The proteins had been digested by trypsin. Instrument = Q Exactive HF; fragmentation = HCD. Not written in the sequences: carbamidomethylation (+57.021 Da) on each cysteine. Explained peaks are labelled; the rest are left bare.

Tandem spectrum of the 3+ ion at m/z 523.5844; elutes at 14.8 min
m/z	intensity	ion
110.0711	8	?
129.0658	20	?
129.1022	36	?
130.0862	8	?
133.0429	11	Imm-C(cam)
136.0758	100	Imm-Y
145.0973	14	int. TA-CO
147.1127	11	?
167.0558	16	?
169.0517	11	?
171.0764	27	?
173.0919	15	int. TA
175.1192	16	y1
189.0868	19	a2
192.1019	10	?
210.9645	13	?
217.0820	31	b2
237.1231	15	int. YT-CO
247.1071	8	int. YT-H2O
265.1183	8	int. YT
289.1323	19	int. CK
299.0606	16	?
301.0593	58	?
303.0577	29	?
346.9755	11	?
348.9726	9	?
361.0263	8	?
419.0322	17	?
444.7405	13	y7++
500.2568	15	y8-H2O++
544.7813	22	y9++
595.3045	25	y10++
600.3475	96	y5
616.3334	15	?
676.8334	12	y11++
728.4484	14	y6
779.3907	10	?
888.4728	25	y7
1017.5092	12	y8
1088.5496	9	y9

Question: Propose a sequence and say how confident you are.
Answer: TDYTAECKPQVTR
Match confidence: firm, 99%

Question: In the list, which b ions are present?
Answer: b2.

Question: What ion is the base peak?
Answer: The peak at m/z 136.0758 is assigned to Imm-Y, which represents the immonium ion of tyrosine.

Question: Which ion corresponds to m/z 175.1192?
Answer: The peak at m/z 175.1192 is the ion y1, which here means the last residue (R), charge 1+.